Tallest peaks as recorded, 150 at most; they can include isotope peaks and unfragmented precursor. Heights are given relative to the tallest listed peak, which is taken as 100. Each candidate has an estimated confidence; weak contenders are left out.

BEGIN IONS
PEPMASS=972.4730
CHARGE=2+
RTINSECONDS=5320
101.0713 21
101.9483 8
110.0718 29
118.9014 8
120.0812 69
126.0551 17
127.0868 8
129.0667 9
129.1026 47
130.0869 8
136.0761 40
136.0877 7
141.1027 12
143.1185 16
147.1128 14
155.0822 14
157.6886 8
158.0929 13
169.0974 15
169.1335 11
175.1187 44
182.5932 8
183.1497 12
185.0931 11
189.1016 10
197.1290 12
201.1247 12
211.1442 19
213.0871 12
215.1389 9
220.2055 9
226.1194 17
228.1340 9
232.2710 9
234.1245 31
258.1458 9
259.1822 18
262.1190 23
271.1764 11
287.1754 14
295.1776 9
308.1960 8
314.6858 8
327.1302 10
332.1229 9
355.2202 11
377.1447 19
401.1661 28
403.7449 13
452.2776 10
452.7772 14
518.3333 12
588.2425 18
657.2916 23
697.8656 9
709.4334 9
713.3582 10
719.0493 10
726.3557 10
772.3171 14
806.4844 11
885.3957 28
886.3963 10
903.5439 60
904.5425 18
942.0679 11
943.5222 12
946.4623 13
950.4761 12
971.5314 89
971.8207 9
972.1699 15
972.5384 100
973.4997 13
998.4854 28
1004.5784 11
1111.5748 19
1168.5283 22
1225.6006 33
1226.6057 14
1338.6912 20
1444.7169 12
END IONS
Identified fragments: y1 +R (175.1187), y5 (657.2916), y6 +D (772.3171), y7 +L (885.3957), y8 +I (998.4854), y9 +L (1111.5748), y10 +N (1225.6006), y11 +I (1338.6912), b2 +[Carbamidomethyl]-GF (262.1190), b3 +D (377.1447), b8 (946.4623), y1-NH3 (158.0929), b5-H2O (588.2425), a2 (234.1245), Imm-Q (101.0713), Imm-H (110.0718), Imm-F (120.0812), y7 M+1 (886.3963), y10 M+1 (1226.6057)
Peptide matches:
1. [Carbamidomethyl]-GFDQTINLILDESHER 70%
Observed mass: 1942.931 Da

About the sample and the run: Species listed for the study: Escherichia coli and Homo sapiens. Digestion was done with trypsin. Tandem mass spectra were obtained by HCD.